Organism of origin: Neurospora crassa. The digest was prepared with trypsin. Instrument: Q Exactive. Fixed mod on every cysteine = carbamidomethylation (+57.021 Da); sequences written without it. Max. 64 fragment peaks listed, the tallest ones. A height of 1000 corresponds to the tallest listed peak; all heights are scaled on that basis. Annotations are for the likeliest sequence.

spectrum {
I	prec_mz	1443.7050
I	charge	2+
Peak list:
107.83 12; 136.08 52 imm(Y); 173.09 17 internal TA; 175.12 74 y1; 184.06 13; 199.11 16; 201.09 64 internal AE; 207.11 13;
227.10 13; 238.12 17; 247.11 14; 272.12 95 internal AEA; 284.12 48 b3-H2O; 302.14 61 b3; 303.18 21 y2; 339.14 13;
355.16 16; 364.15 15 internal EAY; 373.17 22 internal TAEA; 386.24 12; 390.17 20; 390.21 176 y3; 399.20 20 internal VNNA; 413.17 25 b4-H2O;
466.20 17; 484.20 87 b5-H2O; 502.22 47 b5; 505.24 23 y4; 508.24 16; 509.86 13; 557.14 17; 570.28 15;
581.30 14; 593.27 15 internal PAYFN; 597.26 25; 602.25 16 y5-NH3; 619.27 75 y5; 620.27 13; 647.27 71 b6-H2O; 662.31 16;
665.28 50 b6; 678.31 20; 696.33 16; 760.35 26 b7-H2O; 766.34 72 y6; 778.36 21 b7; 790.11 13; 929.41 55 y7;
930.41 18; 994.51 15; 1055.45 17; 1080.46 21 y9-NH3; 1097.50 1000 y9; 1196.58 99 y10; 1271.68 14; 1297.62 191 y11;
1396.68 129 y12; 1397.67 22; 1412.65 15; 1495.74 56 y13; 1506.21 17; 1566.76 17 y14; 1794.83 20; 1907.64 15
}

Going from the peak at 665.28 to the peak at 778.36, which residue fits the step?
Subtraction gives 113.08, which matches the residue mass of leucine or isoleucine (L/I) (113.08).

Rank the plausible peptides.
ETAEAYLGGTVNNAVVTVPAYFNDSQR [0.98]

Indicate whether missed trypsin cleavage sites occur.
No.

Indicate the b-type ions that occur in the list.
b3, b5, b6 and b7.